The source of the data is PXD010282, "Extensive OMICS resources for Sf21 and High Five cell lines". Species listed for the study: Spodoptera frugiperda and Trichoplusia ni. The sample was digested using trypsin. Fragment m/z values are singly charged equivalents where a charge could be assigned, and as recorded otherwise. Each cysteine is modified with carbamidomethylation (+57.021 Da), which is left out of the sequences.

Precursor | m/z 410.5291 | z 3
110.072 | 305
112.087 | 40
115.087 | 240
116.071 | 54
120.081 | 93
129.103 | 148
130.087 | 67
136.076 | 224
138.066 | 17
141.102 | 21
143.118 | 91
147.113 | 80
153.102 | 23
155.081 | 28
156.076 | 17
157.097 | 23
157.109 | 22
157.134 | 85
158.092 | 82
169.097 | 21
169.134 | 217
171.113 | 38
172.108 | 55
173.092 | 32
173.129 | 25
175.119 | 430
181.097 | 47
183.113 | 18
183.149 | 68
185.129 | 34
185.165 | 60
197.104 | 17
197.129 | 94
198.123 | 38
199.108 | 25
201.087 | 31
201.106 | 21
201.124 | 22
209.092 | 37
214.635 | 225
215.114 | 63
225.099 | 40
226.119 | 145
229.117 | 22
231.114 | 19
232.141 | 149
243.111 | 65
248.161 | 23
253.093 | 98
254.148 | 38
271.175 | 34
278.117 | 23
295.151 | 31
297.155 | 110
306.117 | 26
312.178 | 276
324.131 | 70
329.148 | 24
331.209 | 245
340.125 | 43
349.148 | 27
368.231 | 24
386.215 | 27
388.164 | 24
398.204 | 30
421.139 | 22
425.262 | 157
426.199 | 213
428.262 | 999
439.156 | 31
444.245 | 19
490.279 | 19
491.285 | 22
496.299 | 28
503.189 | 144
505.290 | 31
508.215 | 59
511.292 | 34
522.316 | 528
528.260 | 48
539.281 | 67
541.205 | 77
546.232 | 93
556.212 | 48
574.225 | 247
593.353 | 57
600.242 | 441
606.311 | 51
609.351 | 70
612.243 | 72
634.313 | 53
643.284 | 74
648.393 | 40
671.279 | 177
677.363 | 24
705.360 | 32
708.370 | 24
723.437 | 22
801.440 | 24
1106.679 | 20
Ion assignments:
m/z 175.119: y1 +R
m/z 232.141: y2 +G
m/z 331.209: y3 +V
m/z 428.262: y4 +P
m/z 214.635: y4(2+)
m/z 388.164: b3 +YSH
m/z 503.189: b4 +D
m/z 574.225: b5 +A
m/z 671.279: b6 +P
m/z 157.109: y1-H2O
m/z 158.092: y1-NH3
m/z 215.114: y2-NH3
m/z 556.212: b5-H2O
m/z 546.232: a5
m/z 643.284: a6
m/z 254.148: int PVG
m/z 324.131: int HDA
m/z 340.125: int SHD
m/z 110.072: imm. H
m/z 112.087: imm. R-NH3
m/z 136.076: imm. Y
Hits:
1. YSHDAPMPVGR: 0.99
Modifications: none; Error: -0.3 ppm; Explained intensity: 42%; Bonds covered: 8 of 10